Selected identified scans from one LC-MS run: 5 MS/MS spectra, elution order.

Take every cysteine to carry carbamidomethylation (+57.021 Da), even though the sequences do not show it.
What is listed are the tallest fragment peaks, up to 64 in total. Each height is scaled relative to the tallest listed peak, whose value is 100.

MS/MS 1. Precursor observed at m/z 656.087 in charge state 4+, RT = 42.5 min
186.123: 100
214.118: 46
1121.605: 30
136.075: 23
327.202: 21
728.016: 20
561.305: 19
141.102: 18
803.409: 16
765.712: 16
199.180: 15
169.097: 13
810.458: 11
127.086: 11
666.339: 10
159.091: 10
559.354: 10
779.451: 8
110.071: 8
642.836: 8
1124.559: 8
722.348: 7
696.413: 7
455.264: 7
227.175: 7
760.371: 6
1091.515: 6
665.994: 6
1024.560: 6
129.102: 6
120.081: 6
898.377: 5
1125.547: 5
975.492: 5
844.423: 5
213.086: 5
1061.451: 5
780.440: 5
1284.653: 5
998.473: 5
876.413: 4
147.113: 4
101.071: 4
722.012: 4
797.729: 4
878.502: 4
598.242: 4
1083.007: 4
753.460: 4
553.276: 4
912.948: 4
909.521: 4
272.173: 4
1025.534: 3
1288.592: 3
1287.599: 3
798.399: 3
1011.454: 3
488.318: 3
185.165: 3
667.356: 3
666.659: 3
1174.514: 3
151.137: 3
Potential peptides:
1. NVIIWGNHSSTQYPDVN[Deamidated]HAKVKL | 90%
Mods: deamidation on N17
Identified fragments: 186.123 = a2 | 214.118 = b2 | 1121.605 = y10 | 136.075 = immonium Y | 327.202 = b3 | 728.016 = y19+++ | 561.305 = y10++ | 803.409 = y21+++ | 765.712 = y20+++ | 810.458 = y7 | 666.339 = b6-NH3 | 159.091 = immonium W | 110.071 = immonium H | 642.836 = y11++ | 455.264 = y8++ | 1091.515 = b10-NH3 | 665.994 = y18+++ | 1024.560 = y9 | 844.423 = y15++ | 213.086 = int. PD | 1284.653 = y11 | 998.473 = y18++ | 101.071 = immonium Q | 1083.007 = y19-NH3++ | 912.948 = y16++

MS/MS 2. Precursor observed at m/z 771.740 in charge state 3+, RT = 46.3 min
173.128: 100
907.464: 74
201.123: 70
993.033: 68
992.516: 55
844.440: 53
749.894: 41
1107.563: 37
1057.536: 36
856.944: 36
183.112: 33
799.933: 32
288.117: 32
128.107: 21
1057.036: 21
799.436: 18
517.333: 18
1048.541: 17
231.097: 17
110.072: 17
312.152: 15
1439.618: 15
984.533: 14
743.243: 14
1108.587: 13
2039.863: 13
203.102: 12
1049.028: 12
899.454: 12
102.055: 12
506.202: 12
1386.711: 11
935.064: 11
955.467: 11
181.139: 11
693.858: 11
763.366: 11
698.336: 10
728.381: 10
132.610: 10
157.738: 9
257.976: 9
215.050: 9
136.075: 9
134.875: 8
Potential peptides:
1. VTEGLTDVILYHQPDDKKKN | 90%
Mods: none
Identified fragments: 173.128 = a2 | 907.464 = y15++ | 201.123 = b2 | 992.516 = y17++ | 844.440 = y7 | 749.894 = y12++ | 1107.563 = y19++ | 1057.536 = y18++ isotope | 856.944 = y14++ | 183.112 = b2-H2O | 799.933 = y13++ isotope | 288.117 = int. TEG | 1057.036 = y18++ | 799.436 = y13++ | 517.333 = y4 | 231.097 = int. TE | 110.072 = immonium H | 312.152 = b3-H2O | 203.102 = int. TE-CO | 102.055 = immonium E | 955.467 = y8-NH3 | 698.336 = b7-H2O | 136.075 = immonium Y

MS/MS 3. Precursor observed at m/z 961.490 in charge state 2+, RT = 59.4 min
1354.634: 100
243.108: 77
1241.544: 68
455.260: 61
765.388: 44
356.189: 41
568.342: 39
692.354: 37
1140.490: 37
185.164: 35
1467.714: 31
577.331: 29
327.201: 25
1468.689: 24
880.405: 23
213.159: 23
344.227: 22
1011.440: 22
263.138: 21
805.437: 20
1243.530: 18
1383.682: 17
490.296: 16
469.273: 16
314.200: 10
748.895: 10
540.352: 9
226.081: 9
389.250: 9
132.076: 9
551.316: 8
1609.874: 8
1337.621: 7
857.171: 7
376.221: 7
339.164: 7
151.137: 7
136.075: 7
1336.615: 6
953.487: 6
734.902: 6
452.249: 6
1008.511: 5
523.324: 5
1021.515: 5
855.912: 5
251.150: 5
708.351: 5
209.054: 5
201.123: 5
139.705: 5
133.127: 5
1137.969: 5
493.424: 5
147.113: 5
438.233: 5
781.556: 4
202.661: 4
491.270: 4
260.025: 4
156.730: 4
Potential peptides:
1. VINQILTEMDGMSTKKN | 99%
Mods: none
Identified fragments: 1354.634 = y12 | 243.108 = int. NQ | 1241.544 = y11 | 455.260 = b4 | 765.388 = y7 | 356.189 = int. INQ | 568.342 = b5 | 1140.490 = y10 | 185.164 = a2 | 1467.714 = y13 | 577.331 = y5 | 327.201 = b3 | 880.405 = y8 | 213.159 = b2 | 490.296 = y4 | 469.273 = int. INQI | 389.250 = y3 | 551.316 = b5-NH3 | 1337.621 = y12-H2O isotope | 1336.615 = y12-H2O | 438.233 = b4-NH3

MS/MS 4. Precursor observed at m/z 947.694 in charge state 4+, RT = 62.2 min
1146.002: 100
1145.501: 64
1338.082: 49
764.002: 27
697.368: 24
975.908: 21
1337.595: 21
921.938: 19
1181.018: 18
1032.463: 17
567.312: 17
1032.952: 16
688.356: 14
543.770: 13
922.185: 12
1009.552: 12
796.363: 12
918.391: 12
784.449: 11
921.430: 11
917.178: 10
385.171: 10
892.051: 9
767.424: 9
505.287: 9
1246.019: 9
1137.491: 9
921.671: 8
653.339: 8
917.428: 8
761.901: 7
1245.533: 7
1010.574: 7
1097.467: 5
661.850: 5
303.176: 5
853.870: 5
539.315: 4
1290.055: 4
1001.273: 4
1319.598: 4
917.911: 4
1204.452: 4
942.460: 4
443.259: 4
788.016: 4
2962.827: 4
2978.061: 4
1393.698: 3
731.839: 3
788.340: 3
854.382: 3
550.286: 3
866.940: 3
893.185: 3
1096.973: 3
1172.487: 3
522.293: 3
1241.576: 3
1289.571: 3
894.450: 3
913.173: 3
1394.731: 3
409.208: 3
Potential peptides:
1. [Carbamyl]-KQEMLLSLKPSEAPELDEDEGFGDWSQRPEQR | 85%
Mods: carbamylation on the N-terminus
Identified fragments: 1146.002 = y19++ isotope | 1145.501 = y19++ | 764.002 = y19+++ | 975.908 = y16++ | 1337.595 = y23++ | 1181.018 = y20++ | 1032.463 = y17++ | 543.770 = y8++ | 796.363 = y13++ | 918.391 = y15++ | 385.171 = int. PSEA | 892.051 = y23+++ | 1245.533 = y21++ | 1097.467 = y18++ isotope | 303.176 = y2 | 853.870 = y14++ | 731.839 = y12++ | 1096.973 = y18++ | 1172.487 = y20-NH3++ | 1241.576 = y10-NH3

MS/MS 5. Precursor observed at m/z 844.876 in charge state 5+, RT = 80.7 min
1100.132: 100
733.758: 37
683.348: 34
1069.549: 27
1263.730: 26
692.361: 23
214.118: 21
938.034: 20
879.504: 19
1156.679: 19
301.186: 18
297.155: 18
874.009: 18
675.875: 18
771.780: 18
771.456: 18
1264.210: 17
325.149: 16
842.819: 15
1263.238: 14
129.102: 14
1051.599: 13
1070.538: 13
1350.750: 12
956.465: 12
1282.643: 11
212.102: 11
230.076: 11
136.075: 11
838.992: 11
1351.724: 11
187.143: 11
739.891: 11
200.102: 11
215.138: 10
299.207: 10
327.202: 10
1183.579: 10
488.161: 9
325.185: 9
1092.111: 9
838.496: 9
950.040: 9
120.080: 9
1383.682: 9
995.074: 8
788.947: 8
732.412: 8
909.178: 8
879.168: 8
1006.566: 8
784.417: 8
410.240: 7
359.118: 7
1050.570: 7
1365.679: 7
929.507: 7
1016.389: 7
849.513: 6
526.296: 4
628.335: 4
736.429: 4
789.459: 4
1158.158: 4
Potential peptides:
1. NDEELNKLLGGVTIAQGGVLPNIQAVLLPKKTESHKPGKN | 90%
Mods: none
Identified fragments: 1100.132 = y20++ | 733.758 = y20+++ | 683.348 = b13-H2O++ | 1069.549 = b9 | 1263.730 = y24++ isotope | 692.361 = b13++ | 214.118 = int. GGV | 938.034 = y17++ | 1156.679 = y21++ | 874.009 = y16++ | 675.875 = y12++ | 771.456 = y21+++ | 1263.238 = y24++ | 1051.599 = y19++ | 1350.750 = y12 | 956.465 = b8 | 1282.643 = b12 | 212.102 = int. PN | 230.076 = b2 | 838.992 = y15++ isotope | 187.143 = int. TI-CO | 739.891 = b14-H2O++ | 200.102 = int. AQ | 215.138 = int. TI | 327.202 = int. LGGV | 1183.579 = b11 | 488.161 = b4 | 325.185 = int. LPN | 838.496 = y15++ | 788.947 = y14++ | 732.412 = y13++ | 784.417 = b15++ | 359.118 = b3 | 1365.679 = b13-H2O | 526.296 = y5-NH3

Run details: The sample was prepared from Homo sapiens. The sample: extract: diGly (K-epsilon-GG) ubiquitin remnant enrichment; method: triplex SILAC (light/medium/heavy), basic reversed-phase fractionation, Q Exactive; silac mix: light lenalidomide 1 uM, medium lenalidomide 0.1 uM, heavy DMSO; fraction: 8. For these spectra the fragmentation method was HCD.